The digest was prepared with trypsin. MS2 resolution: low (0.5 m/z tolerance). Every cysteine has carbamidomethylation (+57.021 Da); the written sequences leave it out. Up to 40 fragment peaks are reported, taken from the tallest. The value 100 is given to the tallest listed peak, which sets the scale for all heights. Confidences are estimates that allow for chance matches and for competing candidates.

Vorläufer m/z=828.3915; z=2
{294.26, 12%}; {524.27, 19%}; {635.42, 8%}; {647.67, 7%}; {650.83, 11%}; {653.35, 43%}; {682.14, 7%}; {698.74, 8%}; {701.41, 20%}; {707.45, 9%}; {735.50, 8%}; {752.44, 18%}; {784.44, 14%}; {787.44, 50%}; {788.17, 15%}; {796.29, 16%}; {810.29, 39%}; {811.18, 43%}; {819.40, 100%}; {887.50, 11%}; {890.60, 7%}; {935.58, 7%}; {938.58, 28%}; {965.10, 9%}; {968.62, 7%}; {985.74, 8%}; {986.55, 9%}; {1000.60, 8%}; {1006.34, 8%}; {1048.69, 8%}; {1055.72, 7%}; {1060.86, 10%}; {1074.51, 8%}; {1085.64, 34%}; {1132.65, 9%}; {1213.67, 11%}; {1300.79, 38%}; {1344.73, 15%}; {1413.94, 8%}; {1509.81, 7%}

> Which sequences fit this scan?
QNISQM[+15.9949]WVETEFK
Estimated probability: 99%

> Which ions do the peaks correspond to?
294.26 y2 | 524.27 y4 | 653.35 y5 | 752.44 y6 | 938.58 y7 | 1085.64 y8 | 1213.67 y9 | 1300.79 y10 | 650.83 y10 2+ | 1413.94 y11 | 707.45 y11 2+ | 1132.65 b9 | 635.42 y5-H2O | 735.50 y6-NH3 | 701.41 b6-NH3 | 887.50 b7-NH3 | 985.74 b8-H2O | 986.55 b8-NH3 | 1344.73 b11-H2O | 819.40 parent-H2O 2+